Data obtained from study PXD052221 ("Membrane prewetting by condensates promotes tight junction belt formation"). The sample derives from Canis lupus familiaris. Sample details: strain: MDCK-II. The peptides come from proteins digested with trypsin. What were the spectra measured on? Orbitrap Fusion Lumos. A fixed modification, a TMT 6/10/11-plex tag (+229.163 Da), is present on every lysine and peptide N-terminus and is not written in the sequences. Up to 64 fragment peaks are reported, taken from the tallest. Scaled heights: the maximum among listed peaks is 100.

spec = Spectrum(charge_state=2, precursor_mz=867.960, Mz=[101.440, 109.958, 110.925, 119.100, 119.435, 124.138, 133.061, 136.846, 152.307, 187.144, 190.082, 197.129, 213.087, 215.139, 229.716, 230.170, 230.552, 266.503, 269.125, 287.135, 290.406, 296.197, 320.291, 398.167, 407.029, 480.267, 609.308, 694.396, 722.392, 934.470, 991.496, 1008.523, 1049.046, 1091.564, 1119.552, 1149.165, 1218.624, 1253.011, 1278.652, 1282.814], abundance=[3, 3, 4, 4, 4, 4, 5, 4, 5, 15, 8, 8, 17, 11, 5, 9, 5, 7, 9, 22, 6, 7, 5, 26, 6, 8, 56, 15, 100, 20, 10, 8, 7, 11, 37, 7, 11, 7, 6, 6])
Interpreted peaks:
| m/z | ion |
|---|---|
| 133.061 | y1 |
| 187.144 | internal IT-CO |
| 190.082 | y2 |
| 197.129 | internal IT-H2O |
| 213.087 | internal PD |
| 215.139 | internal IT |
| 230.170 | cleaved tag |
| 398.167 | internal PDGQ |
| 480.267 | b2 |
| 609.308 | b3 |
| 694.396 | a4 |
| 722.392 | b4 |
| 934.470 | b6 |
| 991.496 | b7 |
| 1091.564 | a8 |
| 1119.552 | b8 |
| 1218.624 | b9 |
Leading candidate: SYELPDGQVITIGN [0.50] or SYELPDGQVITLGN [0.50]